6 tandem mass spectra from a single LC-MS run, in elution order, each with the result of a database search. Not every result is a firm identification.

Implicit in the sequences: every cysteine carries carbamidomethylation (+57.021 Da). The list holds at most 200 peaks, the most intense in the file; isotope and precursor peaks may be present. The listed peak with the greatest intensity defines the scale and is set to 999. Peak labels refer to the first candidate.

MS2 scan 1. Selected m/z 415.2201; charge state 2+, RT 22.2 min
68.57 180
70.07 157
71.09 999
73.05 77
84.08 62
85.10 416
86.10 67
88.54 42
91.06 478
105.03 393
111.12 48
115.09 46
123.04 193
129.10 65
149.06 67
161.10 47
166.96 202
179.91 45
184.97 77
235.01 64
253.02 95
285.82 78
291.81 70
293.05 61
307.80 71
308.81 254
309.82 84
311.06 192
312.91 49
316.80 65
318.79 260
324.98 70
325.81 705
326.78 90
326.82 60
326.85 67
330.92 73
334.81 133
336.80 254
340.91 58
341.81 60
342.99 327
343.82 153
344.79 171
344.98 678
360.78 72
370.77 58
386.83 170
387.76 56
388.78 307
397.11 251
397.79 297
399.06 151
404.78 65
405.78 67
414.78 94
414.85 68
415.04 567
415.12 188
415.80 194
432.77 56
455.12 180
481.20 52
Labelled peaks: no ion series assigned
Possible identities: none found

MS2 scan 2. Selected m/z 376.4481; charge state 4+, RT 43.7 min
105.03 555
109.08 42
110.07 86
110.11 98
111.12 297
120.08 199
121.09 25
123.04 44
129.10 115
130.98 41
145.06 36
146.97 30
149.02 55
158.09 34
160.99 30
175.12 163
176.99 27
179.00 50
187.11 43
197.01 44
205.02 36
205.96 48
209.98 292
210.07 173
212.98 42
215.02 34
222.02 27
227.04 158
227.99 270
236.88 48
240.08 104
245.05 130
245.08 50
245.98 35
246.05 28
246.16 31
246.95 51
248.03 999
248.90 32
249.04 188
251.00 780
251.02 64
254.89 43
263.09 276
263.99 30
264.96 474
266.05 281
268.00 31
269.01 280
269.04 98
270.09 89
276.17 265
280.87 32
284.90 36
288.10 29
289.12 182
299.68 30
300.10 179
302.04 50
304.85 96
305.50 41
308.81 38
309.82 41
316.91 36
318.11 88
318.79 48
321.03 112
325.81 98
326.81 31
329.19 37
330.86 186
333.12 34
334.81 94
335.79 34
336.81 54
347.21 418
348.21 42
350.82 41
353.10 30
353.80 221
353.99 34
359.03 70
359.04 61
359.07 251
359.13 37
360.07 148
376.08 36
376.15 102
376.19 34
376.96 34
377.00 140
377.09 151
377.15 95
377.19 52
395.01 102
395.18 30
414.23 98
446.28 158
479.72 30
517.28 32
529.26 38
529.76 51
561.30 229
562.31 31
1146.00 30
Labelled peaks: immonium H 110.07, immonium F 120.08, immonium F iso1 121.09, b2+ 145.06, y1-NH3+ 158.09, y1+ 175.12, y2+ 276.17, y3-H2O+ 329.19, y3+ 347.21, y3+ iso1 348.21, y4+ 446.28, b10++ 529.26, y5+ 561.30
Possible identities:
  SGTAHKNFVDVATR (good)
Order not fixed by the main ion series: S1-G2, T3-V9

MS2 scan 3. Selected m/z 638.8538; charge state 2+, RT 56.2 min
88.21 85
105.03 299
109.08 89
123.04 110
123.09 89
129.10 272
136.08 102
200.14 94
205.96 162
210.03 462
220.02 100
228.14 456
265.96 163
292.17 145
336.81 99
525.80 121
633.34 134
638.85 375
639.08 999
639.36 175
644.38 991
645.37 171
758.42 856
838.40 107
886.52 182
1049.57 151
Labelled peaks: immonium Y 136.08, a2+ 200.14, b2+ 228.14, int YK 292.17, b5+ 633.34, p++ 638.85, p++ iso1 639.36, y6+ 644.38, y6+ iso1 645.37, y7+ 758.42, y8+ 886.52, y9+ 1049.57
Possible identities:
  LNYKNPATISR (good)
Order not fixed by the main ion series: L1-N2, P6-R11

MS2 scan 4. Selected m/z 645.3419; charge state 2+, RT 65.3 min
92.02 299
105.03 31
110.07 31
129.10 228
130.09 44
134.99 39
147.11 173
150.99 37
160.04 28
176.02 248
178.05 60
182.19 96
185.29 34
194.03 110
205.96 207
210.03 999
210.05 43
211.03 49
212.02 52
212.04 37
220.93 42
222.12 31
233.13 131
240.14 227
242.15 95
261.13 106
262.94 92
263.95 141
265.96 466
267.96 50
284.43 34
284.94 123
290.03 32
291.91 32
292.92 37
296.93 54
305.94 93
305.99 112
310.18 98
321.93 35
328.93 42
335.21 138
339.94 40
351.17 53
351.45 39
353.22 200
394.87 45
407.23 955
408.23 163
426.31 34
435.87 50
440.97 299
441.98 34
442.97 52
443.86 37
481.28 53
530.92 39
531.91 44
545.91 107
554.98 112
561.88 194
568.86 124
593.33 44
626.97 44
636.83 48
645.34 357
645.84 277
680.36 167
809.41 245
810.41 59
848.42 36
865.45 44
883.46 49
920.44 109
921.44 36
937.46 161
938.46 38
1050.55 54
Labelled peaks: y1-H2O+ 129.10, y1-NH3+ 130.09, y1+ 147.11, b2-H2O+ 222.12, b2+ 240.14, y2+ 310.18, b3-H2O+ 335.21, b3+ 353.22, y3+ 407.23, y3+ iso1 408.23, b4+ 481.28, y5+ 593.33, p-NH3++ 636.83, p++ 645.34, p++ iso1 645.84, y6+ 680.36, y7+ 809.41, y7+ iso1 810.41, b8-H2O+ 865.45, b8+ 883.46, y8-NH3+ 920.44, y8-NH3+ iso1 921.44, y8+ 937.46, y8+ iso1 938.46, y9+ 1050.55
Possible identities:
  (-17.03)-QKLQESSVPYK (firm)
Order not fixed by the main ion series: Q1-K2, S7-V8

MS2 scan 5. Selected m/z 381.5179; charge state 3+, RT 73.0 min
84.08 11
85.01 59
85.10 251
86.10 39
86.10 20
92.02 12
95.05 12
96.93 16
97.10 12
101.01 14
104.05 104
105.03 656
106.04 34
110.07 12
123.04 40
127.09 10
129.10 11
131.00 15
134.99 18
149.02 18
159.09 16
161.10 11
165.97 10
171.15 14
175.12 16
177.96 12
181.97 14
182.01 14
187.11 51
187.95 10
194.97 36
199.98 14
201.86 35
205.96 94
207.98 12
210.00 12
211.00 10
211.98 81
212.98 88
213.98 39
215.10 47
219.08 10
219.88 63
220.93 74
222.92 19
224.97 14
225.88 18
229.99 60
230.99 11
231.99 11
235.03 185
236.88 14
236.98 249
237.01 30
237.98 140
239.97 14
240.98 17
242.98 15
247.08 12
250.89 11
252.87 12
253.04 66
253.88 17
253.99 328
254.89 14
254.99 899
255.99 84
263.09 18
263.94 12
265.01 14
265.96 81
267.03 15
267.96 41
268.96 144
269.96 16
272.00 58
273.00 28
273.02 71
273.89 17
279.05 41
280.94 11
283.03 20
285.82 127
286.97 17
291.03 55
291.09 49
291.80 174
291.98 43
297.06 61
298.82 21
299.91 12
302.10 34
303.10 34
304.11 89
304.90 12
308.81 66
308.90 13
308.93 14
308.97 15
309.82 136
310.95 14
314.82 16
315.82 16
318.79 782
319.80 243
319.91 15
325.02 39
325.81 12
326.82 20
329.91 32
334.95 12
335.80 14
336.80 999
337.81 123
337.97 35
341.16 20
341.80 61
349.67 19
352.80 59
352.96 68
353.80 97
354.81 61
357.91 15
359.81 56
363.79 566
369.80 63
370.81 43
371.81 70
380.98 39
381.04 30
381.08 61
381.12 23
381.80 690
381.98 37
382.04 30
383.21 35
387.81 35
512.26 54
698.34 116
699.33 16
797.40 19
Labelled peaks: immonium M 104.05, immonium H 110.07, immonium W 159.09, y1+ 175.12, a2+ 219.08, b2+ 247.08, y5-NH3++ 341.16, y5++ 349.67, y3+ 383.21, y4+ 512.26, y5+ 698.34, y6+ 797.40
Possible identities:
  MDVVWEHAR (good)
Order not fixed by the main ion series: M1-D2, H7-A8

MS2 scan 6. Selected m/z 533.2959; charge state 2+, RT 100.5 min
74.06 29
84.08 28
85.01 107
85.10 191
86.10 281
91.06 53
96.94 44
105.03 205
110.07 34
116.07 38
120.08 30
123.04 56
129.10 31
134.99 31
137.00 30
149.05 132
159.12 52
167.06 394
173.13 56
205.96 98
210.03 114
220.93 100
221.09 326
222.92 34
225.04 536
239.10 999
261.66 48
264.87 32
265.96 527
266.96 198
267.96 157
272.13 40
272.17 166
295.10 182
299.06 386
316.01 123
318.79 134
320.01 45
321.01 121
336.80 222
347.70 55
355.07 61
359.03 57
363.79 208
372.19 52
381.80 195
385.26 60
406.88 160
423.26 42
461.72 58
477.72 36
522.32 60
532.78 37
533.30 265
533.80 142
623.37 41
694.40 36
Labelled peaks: immonium T 74.06, immonium L/I 86.10, immonium H 110.07, immonium F 120.08, y4++ 261.66, y2+ 272.17, y6++ 347.70, b3+ 372.19, y3+ 385.26, y4+ 522.32, p++ 533.30, p++ iso1 533.80, y5+ 623.37
Possible identities:
  (-17.03)-QFLATHLPR (tentative)
  (-17.03)-QFIATHLPR (tentative)

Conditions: The study's record names Leishmania tarentolae and Trypanosoma cruzi strain CL Brener. The digesting enzyme was trypsin. The experiment used Q Exactive as its mass spectrometer.